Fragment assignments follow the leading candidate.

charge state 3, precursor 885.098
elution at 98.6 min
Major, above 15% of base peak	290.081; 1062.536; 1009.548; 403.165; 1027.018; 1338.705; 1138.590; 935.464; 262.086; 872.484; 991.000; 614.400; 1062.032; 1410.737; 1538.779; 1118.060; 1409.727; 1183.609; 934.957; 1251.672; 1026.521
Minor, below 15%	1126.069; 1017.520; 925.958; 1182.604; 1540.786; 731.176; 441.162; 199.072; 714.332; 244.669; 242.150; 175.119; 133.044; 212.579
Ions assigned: 133.04 = a1, 175.12 = y1, 242.15 = int. LQ, 262.09 = a2, 290.08 = b2, 403.17 = b3, 614.40 = y5, 872.48 = y7, 991.00 = y17(2+), 1009.55 = y8, 1017.52 = y18-H2O(2+), 1026.52 = y18(2+), 1062.03 = y19(2+), 1062.54 = y19(2+) 13C, 1126.07 = y20(2+), 1138.59 = y9, 1182.60 = y21(2+), 1251.67 = y10, 1338.71 = y11, 1409.73 = y12, 1410.74 = y12 13C, 1538.78 = y13
Putative IDs: {"C[Carbamidomethyl]ELQAALEEAEASLEHEEGK[Formyl]ILR": "weak", "C[Carbamidomethyl]EIQAALEEAEASLEHEEGK[Formyl]ILR": "weak"}
The I/L forms fit the peaks equally well.

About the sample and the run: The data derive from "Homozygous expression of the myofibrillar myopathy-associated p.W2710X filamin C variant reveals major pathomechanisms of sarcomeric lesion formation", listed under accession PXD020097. The specimen is from Mus musculus. Experimental condition: material: soleus muscle fiber sarcoplasm, laser-microdissected; extract: tryptic digest. Cleavage enzyme: trypsin. These spectra were measured on Q Exactive.